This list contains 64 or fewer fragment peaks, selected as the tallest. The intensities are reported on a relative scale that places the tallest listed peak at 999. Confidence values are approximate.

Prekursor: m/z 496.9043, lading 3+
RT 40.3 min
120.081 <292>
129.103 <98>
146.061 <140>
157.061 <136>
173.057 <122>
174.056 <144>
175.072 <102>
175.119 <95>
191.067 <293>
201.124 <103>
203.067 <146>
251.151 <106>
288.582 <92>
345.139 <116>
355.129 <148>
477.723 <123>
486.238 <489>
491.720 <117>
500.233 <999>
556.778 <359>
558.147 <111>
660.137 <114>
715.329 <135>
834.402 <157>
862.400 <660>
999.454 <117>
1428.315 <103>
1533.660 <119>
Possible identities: {"RINC[+57.0215]GNFHLVSDG": 0.90}
Chemical formula: C62H97N21O20S | Intensity explained: 63% | Cleavages seen: 5 of 12 | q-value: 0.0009 | From protein: DNA, SC038 (AO090038000258, Q2U2Z5) | Measured neutral mass: 1487.691 Da
Interpreted peaks: 191.07 y2; 715.33 b6; 862.40 b7; 999.45 b8; 500.23 b8 2+; 556.78 b9 2+; 173.06 y2-H2O; 491.72 b8-NH3 2+; 834.40 a7; 175.07 SD-CO internal; 203.07 SD internal; 251.15 HL internal; 120.08 Imm-F

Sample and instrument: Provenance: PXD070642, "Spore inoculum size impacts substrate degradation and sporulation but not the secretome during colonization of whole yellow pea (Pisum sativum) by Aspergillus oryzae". Organisms in this study: Lathyrus oleraceus and Aspergillus oryzae RIB40. Recorded for this sample: material: aqueous extract of colonized pea; time: 7 days; medium: whole yellow pea (solid-state fermentation). Proteins were digested with trypsin. Instrument = Orbitrap Exploris 480.